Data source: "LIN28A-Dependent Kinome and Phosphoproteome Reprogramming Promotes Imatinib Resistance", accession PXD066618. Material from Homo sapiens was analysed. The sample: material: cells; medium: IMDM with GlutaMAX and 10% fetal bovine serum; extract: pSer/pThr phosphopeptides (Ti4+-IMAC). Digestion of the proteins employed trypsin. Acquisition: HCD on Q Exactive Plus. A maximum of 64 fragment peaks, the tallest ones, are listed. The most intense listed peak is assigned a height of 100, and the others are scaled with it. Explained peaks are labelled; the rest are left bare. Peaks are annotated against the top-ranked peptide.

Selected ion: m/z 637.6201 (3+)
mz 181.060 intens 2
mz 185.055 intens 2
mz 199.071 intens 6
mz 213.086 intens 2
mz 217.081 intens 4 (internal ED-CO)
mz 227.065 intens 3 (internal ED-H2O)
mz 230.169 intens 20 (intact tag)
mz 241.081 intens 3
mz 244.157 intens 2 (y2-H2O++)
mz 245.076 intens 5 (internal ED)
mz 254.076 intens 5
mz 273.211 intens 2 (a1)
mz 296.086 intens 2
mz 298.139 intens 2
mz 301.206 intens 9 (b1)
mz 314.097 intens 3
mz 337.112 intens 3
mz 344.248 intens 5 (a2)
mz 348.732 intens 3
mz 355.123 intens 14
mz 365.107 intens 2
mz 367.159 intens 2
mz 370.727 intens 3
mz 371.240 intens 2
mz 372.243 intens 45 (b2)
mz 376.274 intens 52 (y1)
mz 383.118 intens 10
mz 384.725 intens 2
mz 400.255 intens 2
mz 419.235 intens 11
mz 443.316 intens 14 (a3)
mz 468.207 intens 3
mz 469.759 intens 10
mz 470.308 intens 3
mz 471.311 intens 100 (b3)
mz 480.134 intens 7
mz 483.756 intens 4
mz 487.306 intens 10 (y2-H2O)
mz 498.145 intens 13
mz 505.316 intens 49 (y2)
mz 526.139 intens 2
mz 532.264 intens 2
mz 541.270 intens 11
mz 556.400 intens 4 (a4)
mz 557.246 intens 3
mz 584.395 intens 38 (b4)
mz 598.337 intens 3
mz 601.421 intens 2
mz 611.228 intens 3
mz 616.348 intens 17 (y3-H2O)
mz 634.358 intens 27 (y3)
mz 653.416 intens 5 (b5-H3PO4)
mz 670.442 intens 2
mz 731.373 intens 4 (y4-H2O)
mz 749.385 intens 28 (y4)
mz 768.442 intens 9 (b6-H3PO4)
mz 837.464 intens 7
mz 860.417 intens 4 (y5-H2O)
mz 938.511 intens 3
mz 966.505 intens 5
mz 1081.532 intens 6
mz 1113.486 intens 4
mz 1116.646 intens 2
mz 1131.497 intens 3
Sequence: [TMT6plex]-AAVLS[Phospho]DS[Phospho]EDEEK[TMT6plex]
Confidence in the match: 99%
Other contenders: -
Modified residues: a TMT 6/10/11-plex tag on the N-terminus, phosphorylation on S5, phosphorylation on S7 and a TMT 6/10/11-plex tag on K12 | Error: +1.0 ppm | Share of listed intensity explained: 72% | Bond coverage: 8 of 11 | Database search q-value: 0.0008 | Protein's organism: Homo sapiens | Precursor neutral mass: 1909.838 Da | Order taken from the database: S5-E8